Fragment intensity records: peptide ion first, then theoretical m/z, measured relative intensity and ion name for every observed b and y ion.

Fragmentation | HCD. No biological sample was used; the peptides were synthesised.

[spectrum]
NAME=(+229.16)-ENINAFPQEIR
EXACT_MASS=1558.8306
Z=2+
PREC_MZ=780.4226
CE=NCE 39
| Product m/z | Rel. Int. | ion |
| :-: | :-: | :-: |
| 175.119 | 74 | y1 |
| 288.203 | 100 | y2 |
| 359.213 | 54 | b1 |
| 417.246 | 5 | y3 |
| 473.256 | 48 | b2 |
| 545.304 | 2 | y4 |
| 586.340 | 20 | b3 |
| 642.357 | 27 | y5 |
| 700.383 | 34 | b4 |
| 789.425 | 10 | y6 |
| 860.462 | 10 | y7 |
| 918.488 | 39 | b6 |
| 974.505 | 17 | y8 |
| 1087.589 | 8 | y9 |
| 1143.600 | 3 | b8 |
| 1201.632 | 16 | y10 |
| 1272.642 | 5 | b9 |
| 1385.726 | 4 | b10 |

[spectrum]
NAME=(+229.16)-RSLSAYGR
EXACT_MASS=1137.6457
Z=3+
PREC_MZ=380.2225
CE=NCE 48
| Product m/z | Rel. Int. | ion |
| :-: | :-: | :-: |
| 175.119 | 100 | y1 |
| 232.140 | 46 | y2 |
| 237.155 | 13 | b2 2+ |
| 293.697 | 6 | b3 2+ |
| 337.213 | 16 | b4 2+ |
| 372.732 | 3 | b5 2+ |
| 395.204 | 43 | y3 |
| 466.241 | 29 | y4 |
| 553.273 | 37 | y5 |
| 673.419 | 9 | b4 |
| 744.457 | 5 | b5 |
| 753.389 | 14 | y7 |

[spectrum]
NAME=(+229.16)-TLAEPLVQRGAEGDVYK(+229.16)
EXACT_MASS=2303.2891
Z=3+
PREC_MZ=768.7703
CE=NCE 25
| Product m/z | Rel. Int. | ion |
| :-: | :-: | :-: |
| 331.218 | 15 | b1 |
| 376.276 | 19 | y1 |
| 444.302 | 12 | b2 |
| 515.339 | 8 | b3 |
| 539.339 | 9 | y2 |
| 619.377 | 21 | b9 2+ |
| 638.407 | 60 | y3 |
| 644.382 | 51 | b4 |
| 647.888 | 3 | b10 2+ |
| 676.362 | 3 | y10 2+ |
| 683.406 | 3 | b11 2+ |
| 747.927 | 34 | b12 2+ |
| 753.434 | 10 | y4 |
| 776.438 | 3 | b13 2+ |
| 810.456 | 29 | y5 |
| 830.965 | 80 | y13 2+ |
| 833.952 | 100 | b14 2+ |
| 854.518 | 8 | b6 |
| 883.486 | 6 | b15 2+ |
| 895.486 | 13 | y14 2+ |
| 931.004 | 21 | y15 2+ |
| 939.498 | 6 | y6 |
| 953.587 | 10 | b7 |
| 965.018 | 8 | b16 2+ |
| 987.547 | 18 | y16 2+ |
| 1067.557 | 15 | y8 |

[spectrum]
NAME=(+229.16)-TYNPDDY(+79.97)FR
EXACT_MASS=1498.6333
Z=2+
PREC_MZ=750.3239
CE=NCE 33
| Product m/z | Rel. Int. | ion |
| :-: | :-: | :-: |
| 175.119 | 59 | y1 |
| 322.187 | 9 | y2 |
| 331.218 | 59 | b1 |
| 494.281 | 46 | b2 |
| 565.217 | 90 | y3 |
| 608.324 | 100 | b3 |
| 680.244 | 84 | y4 |
| 705.377 | 9 | b4 |
| 820.404 | 68 | b5 |
| 892.324 | 67 | y6 |
| 935.431 | 74 | b6 |
| 1006.367 | 19 | y7 |
| 1169.430 | 27 | y8 |
| 1178.460 | 18 | b7 |
| 1325.529 | 17 | b8 |

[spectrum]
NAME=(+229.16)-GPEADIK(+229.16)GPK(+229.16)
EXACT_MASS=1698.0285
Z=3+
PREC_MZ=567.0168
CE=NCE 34
| Product m/z | Rel. Int. | ion |
| :-: | :-: | :-: |
| 500.850 | 100 | y5 2+ |
| 530.350 | 18 | y3 |
| 585.350 | 18 | b7 2+ |
| 593.882 | 18 | y7 2+ |
| 699.351 | 36 | b5 |
| 706.929 | 9 | y9 2+ |

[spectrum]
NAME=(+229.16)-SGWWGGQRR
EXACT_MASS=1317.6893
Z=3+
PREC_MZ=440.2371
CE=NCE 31
| Product m/z | Rel. Int. | ion |
| :-: | :-: | :-: |
| 166.114 | 2 | y2 2+ |
| 175.119 | 74 | y1 |
| 258.654 | 4 | y4 2+ |
| 287.164 | 13 | y5 2+ |
| 317.202 | 5 | b1 |
| 331.220 | 2 | y2 |
| 374.224 | 28 | b2 |
| 380.204 | 11 | y6 2+ |
| 473.244 | 2 | y7 2+ |
| 501.754 | 10 | y8 2+ |
| 516.300 | 9 | y4 |
| 560.303 | 100 | b3 |
| 572.796 | 28 | b8 2+ |
| 573.322 | 32 | y5 |
| 746.382 | 7 | b4 |
| 803.404 | 3 | b5 |
| 860.425 | 3 | b6 |
| 988.484 | 5 | b7 |

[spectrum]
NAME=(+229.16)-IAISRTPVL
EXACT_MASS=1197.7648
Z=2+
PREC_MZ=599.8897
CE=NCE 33
| Product m/z | Rel. Int. | ion |
| :-: | :-: | :-: |
| 132.102 | 5 | y1 |
| 231.170 | 11 | y2 |
| 328.223 | 34 | y3 |
| 343.254 | 75 | b1 |
| 385.758 | 50 | b5 2+ |
| 414.291 | 48 | b2 |
| 429.271 | 9 | y4 |
| 436.282 | 52 | b6 2+ |
| 527.375 | 34 | b3 |
| 534.342 | 64 | b8 2+ |
| 585.372 | 11 | y5 |
| 614.407 | 14 | b4 |
| 672.404 | 23 | y6 |
| 770.509 | 5 | b5 |
| 785.488 | 23 | y7 |
| 856.525 | 100 | y8 |

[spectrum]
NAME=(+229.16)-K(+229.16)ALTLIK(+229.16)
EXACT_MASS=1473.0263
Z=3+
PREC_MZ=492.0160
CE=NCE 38
| Product m/z | Rel. Int. | ion |
| :-: | :-: | :-: |
| 294.218 | 16 | b1 2+ |
| 329.736 | 38 | b2 2+ |
| 376.276 | 75 | y1 |
| 386.278 | 54 | b3 2+ |
| 436.802 | 68 | b4 2+ |
| 489.360 | 54 | y2 |
| 493.344 | 65 | b5 2+ |
| 549.886 | 32 | b6 2+ |
| 587.428 | 6 | b1 |
| 602.444 | 35 | y3 |
| 658.465 | 100 | b2 |
| 703.492 | 38 | y4 |
| 816.576 | 12 | y5 |
| 887.613 | 12 | y6 |
| 985.681 | 9 | b5 |
| 1098.765 | 7 | b6 |

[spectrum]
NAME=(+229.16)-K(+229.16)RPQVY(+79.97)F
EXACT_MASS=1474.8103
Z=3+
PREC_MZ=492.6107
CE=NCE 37
| Product m/z | Rel. Int. | ion |
| :-: | :-: | :-: |
| 166.086 | 100 | y1 |
| 372.268 | 78 | b2 2+ |
| 409.116 | 28 | y2 |
| 420.795 | 63 | b3 2+ |
| 484.824 | 80 | b4 2+ |
| 534.358 | 90 | b5 2+ |
| 655.873 | 60 | b6 2+ |

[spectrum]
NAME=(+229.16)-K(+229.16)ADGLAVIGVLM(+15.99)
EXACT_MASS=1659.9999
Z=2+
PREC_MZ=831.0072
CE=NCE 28
| Product m/z | Rel. Int. | ion |
| :-: | :-: | :-: |
| 166.053 | 8 | y1 |
| 279.137 | 16 | y2 |
| 378.206 | 1 | y3 |
| 435.227 | 3 | y4 |
| 507.821 | 5 | b6 2+ |
| 548.311 | 4 | y5 |
| 557.355 | 15 | b7 2+ |
| 613.897 | 21 | b8 2+ |
| 642.408 | 37 | b9 2+ |
| 647.380 | 2 | y6 |
| 691.942 | 59 | b10 2+ |
| 748.484 | 33 | b11 2+ |
| 773.492 | 6 | b3 |
| 831.501 | 100 | y8 |
| 888.522 | 2 | y9 |
| 943.598 | 2 | b5 |
| 1014.635 | 3 | b6 |
| 1113.703 | 8 | b7 |
| 1226.787 | 8 | b8 |
| 1283.809 | 3 | b9 |
| 1382.877 | 5 | b10 |